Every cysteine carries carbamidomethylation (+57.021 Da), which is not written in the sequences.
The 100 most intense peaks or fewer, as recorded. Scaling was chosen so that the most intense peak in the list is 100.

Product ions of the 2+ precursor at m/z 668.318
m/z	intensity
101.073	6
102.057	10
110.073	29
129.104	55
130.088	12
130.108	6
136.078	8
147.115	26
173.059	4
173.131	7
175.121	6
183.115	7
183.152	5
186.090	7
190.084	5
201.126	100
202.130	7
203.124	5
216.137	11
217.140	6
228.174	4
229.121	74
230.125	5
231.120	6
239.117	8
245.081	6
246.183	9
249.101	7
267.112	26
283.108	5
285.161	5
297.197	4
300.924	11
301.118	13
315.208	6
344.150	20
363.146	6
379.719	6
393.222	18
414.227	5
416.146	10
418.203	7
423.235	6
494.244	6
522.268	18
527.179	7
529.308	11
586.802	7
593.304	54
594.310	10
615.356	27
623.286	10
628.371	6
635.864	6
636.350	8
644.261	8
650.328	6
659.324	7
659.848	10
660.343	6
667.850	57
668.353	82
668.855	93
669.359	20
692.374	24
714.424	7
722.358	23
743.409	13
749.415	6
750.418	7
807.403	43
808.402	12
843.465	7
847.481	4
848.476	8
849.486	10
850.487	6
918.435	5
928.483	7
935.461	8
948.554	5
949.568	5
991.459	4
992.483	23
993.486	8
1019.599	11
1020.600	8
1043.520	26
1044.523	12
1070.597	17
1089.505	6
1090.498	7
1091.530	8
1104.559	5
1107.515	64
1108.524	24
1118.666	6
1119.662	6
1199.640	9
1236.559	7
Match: VEDGQDVAEM[+15.9949]VK
How sure: 0.99
Alternatives: none
Explained intensity: 52%; Organism: Brochothrix thermosphacta; Residues whose order the peaks leave open: none
Interpreted peaks: 147.115 (y1), 246.183 (y2), 393.222 (y3), 522.268 (y4), 593.304 (y5), 692.374 (y6), 807.403 (y7), 935.461 (y8), 992.483 (y9), 1107.515 (y10), 1236.559 (y11), 229.121 (b2), 344.150 (b3), 644.261 (b6), 129.104 (y1-H2O), 130.088 (y1-NH3), 228.174 (y2-H2O), 529.308 (y5-CH4SO), 628.371 (y6-CH4SO), 743.409 (y7-CH4SO), 918.435 (y8-NH3), 928.483 (y9-CH4SO), 1043.520 (y10-CH4SO), 1089.505 (y10-H2O), 201.126 (a2), 173.059 (int DG), 186.090 (int GQ), 245.081 (int ED), 301.118 (int DGQ), 416.146 (int DGQD), 101.073 (Q immonium), 102.057 (E immonium), 130.108 (y1-H2O 13C), 202.130 (a2 13C), 230.125 (b2 13C), 594.310 (y5 13C), 808.402 (y7 13C), 993.486 (y9 13C), 1044.523 (y10-CH4SO 13C), 1108.524 (y10 13C)

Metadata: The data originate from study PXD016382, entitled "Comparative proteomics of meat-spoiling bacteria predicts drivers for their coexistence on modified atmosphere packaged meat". The enzyme used for digestion was trypsin. Data were collected with HCD fragmentation on Q Exactive HF-X.